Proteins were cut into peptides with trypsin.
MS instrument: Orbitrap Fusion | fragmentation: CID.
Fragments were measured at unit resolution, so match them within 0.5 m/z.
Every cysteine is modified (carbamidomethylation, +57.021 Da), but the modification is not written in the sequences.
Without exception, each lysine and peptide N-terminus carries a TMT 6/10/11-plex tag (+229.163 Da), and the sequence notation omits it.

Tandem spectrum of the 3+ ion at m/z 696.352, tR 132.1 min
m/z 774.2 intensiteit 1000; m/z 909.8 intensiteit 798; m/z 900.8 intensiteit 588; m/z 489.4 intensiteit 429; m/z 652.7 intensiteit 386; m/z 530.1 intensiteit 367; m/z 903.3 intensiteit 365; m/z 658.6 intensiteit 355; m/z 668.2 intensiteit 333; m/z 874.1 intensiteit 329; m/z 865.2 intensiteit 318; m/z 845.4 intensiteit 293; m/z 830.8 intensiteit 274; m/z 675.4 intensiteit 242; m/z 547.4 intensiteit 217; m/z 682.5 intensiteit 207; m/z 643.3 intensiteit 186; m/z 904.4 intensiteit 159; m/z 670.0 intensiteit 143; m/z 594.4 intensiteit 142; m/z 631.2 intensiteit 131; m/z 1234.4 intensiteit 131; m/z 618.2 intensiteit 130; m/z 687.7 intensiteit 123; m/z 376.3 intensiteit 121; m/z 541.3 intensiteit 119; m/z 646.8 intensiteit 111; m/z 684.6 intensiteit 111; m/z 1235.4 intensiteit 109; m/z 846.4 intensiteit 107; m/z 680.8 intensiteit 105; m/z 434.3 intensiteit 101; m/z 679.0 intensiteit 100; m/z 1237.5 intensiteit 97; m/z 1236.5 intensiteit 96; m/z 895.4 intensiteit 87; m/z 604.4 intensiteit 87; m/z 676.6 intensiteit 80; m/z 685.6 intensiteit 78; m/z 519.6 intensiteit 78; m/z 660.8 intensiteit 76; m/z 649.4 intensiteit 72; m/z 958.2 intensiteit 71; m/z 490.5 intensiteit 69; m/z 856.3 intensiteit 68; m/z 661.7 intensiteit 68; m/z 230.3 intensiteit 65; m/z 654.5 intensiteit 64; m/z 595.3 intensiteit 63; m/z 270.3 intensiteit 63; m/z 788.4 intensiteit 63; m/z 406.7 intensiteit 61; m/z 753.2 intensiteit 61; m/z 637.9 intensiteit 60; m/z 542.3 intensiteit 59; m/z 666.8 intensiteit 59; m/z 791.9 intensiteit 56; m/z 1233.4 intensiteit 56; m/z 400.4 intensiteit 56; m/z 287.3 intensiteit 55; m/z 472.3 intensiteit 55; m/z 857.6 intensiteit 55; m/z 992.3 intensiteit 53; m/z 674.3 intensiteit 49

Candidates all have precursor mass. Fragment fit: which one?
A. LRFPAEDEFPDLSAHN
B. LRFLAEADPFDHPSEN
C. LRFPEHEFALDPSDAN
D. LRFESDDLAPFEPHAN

The answer is A, LRFPAEDEFPDLSAHN. Ion types: b and y; matched: 13 for A, 4 for B, 4 for C and 5 for D.

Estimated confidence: confident, 99%
Labelled peaks: {"270.3": "y2", "541.3": "y5", "753.2": "y7", "472.3": "b6++", "530.1": "b7++", "594.4": "b8++", "668.2": "b9++", "774.2": "b11++", "830.8": "b12++", "874.1": "b13++", "909.8": "b14++", "652.7": "b15+++", "865.2": "b13-H2O++"}